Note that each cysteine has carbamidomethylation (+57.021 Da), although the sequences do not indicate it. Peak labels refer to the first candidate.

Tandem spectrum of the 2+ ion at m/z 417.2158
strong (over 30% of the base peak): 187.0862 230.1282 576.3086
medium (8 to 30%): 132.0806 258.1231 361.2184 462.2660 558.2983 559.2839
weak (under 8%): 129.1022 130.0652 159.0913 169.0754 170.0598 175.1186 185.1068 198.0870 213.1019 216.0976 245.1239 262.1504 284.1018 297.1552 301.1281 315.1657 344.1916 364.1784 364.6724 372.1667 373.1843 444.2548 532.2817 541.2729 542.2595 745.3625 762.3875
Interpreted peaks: 175.12 y1 +R, 262.15 y2 +S, 361.22 y3 +V, 462.27 y4 +T, 576.31 y5 +N, 762.39 y6 +W, 258.12 b2 +AW, 372.17 b3 +N, 245.12 y2-NH3, 344.19 y3-NH3, 444.25 y4-H2O, 558.30 y5-H2O, 559.28 y5-NH3, 745.36 y6-NH3, 373.18 y6-NH3(2+), 230.13 a2, 198.09 internal-NT-H2O, 216.10 internal-NT, 297.16 internal-NTV-H2O, 301.13 internal-WN, 315.17 internal-NTV, 159.09 immonium W
Proposed peptide: AWNTVSR
Confidence: 0.99
Elemental formula: C36H56N12O11
Calculated mass: 832.4192 Da
Bonds covered: 6 of 6
Measured neutral mass: 832.417 Da
Order not fixed by the main ion series: none

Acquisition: Sample species: Homo sapiens. Fragmentation | HCD.